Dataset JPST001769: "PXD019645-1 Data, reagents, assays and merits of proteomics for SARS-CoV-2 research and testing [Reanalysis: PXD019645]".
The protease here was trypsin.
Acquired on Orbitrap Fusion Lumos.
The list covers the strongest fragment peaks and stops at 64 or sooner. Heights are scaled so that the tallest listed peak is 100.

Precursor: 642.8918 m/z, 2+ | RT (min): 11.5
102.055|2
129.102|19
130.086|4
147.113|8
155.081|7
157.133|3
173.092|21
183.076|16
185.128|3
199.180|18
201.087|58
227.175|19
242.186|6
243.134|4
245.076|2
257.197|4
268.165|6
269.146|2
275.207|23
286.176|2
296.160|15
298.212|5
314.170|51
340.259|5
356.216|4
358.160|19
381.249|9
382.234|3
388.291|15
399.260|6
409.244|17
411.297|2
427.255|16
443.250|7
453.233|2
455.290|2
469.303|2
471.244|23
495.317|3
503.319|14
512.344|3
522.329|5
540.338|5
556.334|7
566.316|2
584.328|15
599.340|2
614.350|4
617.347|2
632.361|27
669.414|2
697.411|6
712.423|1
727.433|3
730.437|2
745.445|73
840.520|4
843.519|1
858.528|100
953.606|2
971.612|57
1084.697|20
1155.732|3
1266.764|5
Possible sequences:
1. EALLLLEDIKK, 60%
2. EALLLLEDLKK, 40%
Observed mass: 1283.769 Da
Fragment ions (best match):
102.055 a1
129.102 y1-H2O
130.086 y1-NH3
147.113 y1
157.133 int. AL-CO
173.092 a2
183.076 b2-H2O
185.128 int. AL
199.180 int. LL-CO
201.087 b2
227.175 int. LL
242.186 int. IK
243.134 int. LE
245.076 int. ED
257.197 y2-H2O
275.207 y2
286.176 a3
296.160 b3-H2O
298.212 int. ALL
314.170 b3
340.259 int. LLL
356.216 int. LLE
358.160 int. LED
388.291 y3
399.260 a4
409.244 b4-H2O
411.297 int. ALLL
427.255 b4
469.303 int. LLLE
471.244 int. LLED
503.319 y4
512.344 a5
522.329 b5-H2O
540.338 b5
614.350 y5-H2O
632.361 y5
727.433 y6-H2O
745.445 y6
840.520 y7-H2O
858.528 y7
953.606 y8-H2O
971.612 y8
1084.697 y9
1155.732 y10